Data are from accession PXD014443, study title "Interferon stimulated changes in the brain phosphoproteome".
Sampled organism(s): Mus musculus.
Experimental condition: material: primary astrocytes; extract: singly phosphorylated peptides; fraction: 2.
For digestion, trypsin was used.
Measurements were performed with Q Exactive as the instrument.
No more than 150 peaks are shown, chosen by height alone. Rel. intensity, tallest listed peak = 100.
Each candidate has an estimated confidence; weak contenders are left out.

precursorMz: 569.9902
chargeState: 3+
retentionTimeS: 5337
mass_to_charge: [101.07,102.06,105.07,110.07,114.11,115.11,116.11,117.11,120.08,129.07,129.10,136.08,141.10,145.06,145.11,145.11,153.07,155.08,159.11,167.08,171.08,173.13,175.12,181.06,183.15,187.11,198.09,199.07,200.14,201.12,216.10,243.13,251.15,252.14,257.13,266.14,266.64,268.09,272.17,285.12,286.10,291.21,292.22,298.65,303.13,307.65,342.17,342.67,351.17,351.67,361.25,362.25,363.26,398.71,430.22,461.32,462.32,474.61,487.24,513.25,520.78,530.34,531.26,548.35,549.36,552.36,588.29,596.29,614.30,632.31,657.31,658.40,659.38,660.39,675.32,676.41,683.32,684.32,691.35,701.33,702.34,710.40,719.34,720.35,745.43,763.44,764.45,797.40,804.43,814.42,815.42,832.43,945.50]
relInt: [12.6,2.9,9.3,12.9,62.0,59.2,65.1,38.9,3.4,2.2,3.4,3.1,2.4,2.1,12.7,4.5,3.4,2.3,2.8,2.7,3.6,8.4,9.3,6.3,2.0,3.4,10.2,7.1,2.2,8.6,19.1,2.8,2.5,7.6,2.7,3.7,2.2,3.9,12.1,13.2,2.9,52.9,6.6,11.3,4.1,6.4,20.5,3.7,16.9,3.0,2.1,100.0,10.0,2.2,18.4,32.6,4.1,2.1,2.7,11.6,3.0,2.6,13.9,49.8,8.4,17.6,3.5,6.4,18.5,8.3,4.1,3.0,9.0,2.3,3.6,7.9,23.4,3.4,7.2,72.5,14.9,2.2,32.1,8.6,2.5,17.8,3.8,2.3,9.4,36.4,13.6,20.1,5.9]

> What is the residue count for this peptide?
Its length is 14 residues.

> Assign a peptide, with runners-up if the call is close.
[+144.1021]-GNNTTSLLSQSVAK[+144.1021]
Confidence: 99%

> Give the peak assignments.
- imm Q, 101.07
- tag reporter, 114.11
- tag reporter, 115.11
- tag reporter, 116.11
- tag reporter, 117.11
- cleaved tag, 145.11
- int(SV-CO), 159.11
- int(SL-CO), 173.13
- int(SV), 187.11
- int(NT-H2O), 198.09
- int(SL), 201.12
- int(NT), 216.10
- int(SQS-H2O), 285.12
- y1, 291.21
- y1 iso1, 292.22
- int(SQS), 303.13
- y2, 362.25
- y2 iso1, 363.26
- b3, 430.22
- y3, 461.32
- y3 iso1, 462.32
- b4-H2O, 513.25
- y4-H2O, 530.34
- b4, 531.26
- y4, 548.35
- y4 iso1, 549.36
- b5-H2O, 614.30
- b5, 632.31
- y5-H2O, 658.40
- y5-NH3, 659.38
- y5-NH3 iso1, 660.39
- y5, 676.41
- a6, 691.35
- b6-H2O, 701.33
- b6-H2O iso1, 702.34
- b6, 719.34
- b6 iso1, 720.35
- y6-H2O, 745.43
- y6, 763.44
- y6 iso1, 764.45
- a7, 804.43
- b7-H2O, 814.42
- b7-H2O iso1, 815.42
- b7, 832.43
- b8, 945.50

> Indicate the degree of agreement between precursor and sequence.
By calculation the m/z is 569.9875, which means an error of +4.8 ppm.